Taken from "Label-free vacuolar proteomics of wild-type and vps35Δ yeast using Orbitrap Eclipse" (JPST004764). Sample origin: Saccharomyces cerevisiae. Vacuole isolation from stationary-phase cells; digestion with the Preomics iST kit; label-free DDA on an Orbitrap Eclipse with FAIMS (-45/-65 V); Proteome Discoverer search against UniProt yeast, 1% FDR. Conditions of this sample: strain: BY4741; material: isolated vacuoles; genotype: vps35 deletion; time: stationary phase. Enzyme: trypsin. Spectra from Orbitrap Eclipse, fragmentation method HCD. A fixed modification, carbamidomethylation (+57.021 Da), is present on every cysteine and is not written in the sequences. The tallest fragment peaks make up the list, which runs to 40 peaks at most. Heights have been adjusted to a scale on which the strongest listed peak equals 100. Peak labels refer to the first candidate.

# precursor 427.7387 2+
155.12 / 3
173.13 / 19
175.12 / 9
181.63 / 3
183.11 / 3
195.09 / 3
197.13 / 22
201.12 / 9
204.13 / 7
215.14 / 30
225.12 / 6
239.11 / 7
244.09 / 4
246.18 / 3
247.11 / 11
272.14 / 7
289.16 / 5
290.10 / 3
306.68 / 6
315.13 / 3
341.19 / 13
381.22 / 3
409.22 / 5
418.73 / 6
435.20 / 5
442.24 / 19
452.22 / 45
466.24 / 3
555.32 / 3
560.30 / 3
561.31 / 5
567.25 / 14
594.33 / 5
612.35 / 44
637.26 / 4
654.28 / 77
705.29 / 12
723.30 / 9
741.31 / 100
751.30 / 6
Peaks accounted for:
204.13  y2 +GK
341.19  y3 +H
442.24  y4 +T
555.32  y5 +L
612.35  y6 +G
306.68  y6^2
594.33  y6-18
225.12  b2-18
215.14  a2
418.73  prec-18^2
409.22  internal GLTH
Sequence: EIGLTHGK
Match probability: 0.99
Modified residues: none | Calculated mass: 853.4658 Da | Error: -3.4 ppm | Share of listed intensity explained: 26% | Cleavages seen: 5 of 7 | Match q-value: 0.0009 | From protein: Phosphatidylinositol transfer protein PDR17 (PDR17, P53844) | Organism: Saccharomyces cerevisiae | Observed mass: 853.463 Da | Residues whose order the peaks leave open: E1-I2, G7-K8
Probable co-eluting peptide: LSSDYNR, charge 2, m/z 427.70; its peaks: y1 175.12, b2 201.12, y2 289.16, y3 452.22, y4 567.25, y5 654.28, y6 741.31